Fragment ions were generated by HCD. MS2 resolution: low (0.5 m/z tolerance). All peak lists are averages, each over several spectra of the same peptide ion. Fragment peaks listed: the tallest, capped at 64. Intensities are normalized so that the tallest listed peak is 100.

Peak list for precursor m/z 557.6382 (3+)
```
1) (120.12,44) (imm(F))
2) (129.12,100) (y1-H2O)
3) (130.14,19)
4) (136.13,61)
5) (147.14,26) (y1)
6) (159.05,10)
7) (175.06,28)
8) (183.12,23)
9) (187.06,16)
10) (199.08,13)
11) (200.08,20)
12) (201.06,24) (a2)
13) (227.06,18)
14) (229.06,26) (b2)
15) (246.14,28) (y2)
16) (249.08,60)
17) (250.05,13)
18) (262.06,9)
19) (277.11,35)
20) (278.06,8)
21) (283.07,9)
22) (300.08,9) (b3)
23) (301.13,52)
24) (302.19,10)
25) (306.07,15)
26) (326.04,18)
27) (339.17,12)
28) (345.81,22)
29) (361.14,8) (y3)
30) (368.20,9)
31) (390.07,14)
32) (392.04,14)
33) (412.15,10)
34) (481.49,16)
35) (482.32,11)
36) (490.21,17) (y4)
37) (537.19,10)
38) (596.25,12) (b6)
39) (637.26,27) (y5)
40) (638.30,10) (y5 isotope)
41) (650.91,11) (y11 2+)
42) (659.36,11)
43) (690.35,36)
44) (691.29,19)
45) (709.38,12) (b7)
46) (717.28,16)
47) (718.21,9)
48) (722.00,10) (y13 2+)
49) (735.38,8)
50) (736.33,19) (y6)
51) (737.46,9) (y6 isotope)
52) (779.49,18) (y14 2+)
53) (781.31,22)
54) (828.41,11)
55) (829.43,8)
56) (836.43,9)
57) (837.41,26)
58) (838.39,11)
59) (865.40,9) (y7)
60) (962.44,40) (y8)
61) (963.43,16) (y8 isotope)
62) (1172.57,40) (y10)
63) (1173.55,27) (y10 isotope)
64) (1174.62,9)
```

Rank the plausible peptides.
IDAAKPIPEVFEDVK
Confidence: firm, 99%

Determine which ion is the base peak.
The signal at m/z 129.12 corresponds to y1-H2O, namely the last residue (K), charge 1+ after loss of water.